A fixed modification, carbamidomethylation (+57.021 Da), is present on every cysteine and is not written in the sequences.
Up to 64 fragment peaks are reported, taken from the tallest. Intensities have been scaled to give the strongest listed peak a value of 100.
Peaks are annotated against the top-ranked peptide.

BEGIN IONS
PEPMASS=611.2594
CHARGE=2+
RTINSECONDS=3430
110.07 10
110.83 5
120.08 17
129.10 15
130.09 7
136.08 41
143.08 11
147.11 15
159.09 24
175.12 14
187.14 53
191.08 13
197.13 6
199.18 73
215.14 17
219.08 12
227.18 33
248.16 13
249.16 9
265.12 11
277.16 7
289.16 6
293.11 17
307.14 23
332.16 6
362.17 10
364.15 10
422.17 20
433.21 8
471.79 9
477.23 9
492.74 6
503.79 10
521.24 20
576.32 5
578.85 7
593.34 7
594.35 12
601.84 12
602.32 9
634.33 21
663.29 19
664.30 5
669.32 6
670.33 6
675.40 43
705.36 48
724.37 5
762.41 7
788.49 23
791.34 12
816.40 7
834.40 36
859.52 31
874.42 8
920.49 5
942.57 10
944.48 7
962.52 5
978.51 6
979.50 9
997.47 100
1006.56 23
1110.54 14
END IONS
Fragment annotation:
159.09  immonium W
175.12  y1
289.16  y2
663.29  y6
791.34  y7
Leading candidate: (ac)-AMWQGAMDNR - probable, 90%
Chemical formula: C50H76N16O16S2; Error: -2.0 ppm; Species: Mus musculus; Stretches of unproven order: A1-W3, G5-D8

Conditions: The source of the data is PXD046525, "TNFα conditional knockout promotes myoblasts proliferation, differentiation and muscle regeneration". organism=Mus musculus. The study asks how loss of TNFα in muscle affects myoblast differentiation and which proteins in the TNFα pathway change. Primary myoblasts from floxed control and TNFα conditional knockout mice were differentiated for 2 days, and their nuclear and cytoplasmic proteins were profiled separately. Experimental condition: material: primary myoblasts; genotype: floxed control (Tnf flox); time: 2 days differentiation; extract: cytoplasmic protein fraction. Proteolysis: trypsin. Recorded with HCD fragmentation (instrument: Orbitrap Exploris 480).